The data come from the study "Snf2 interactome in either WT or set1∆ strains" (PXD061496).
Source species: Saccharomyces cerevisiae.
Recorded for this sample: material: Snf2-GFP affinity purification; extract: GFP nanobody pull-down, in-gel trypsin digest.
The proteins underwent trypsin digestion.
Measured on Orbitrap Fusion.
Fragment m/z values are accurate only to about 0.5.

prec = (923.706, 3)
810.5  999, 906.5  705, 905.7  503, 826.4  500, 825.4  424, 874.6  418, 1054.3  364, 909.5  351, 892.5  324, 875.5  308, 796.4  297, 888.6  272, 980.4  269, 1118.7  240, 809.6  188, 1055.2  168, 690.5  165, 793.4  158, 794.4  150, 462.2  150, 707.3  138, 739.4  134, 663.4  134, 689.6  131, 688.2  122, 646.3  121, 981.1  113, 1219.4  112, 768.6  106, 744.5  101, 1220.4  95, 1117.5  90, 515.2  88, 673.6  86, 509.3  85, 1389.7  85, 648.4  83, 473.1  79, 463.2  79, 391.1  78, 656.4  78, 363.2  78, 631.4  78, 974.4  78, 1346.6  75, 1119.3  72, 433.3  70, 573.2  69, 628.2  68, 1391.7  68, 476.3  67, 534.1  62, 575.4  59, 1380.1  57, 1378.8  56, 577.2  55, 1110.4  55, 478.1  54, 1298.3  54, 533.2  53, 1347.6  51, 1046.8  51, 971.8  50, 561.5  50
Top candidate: SSSASNEFVPNTSDNN[+0.9840]NN[+0.9840]SNNHNM[+15.9949]R (10%) or SSSASNEFVPNTSDNN[+0.9840]NNSNN[+0.9840]HNM[+15.9949]R (10%) or SSSASNEFVPNTSDN[+0.9840]NNN[+0.9840]SNNHNM[+15.9949]R (10%) or SSSASNEFVPNTSDN[+0.9840]NNNSNN[+0.9840]HNM[+15.9949]R (10%)
Neutral mass: 2768.096 Da
Assigned peaks, taking the likeliest candidate: 573.2 y4 | 888.6 y7 | 1117.5 y9 | 1346.6 y11 | 825.4 y14++ | 980.4 y17++ | 1054.3 y18++ | 1118.7 y19++ | 1219.4 y21++ | 534.1 b6 | 663.4 b7 | 810.5 b8 | 909.5 b9 | 793.4 b8-NH3 | 892.5 b9-NH3 | 1347.6 y11 isotope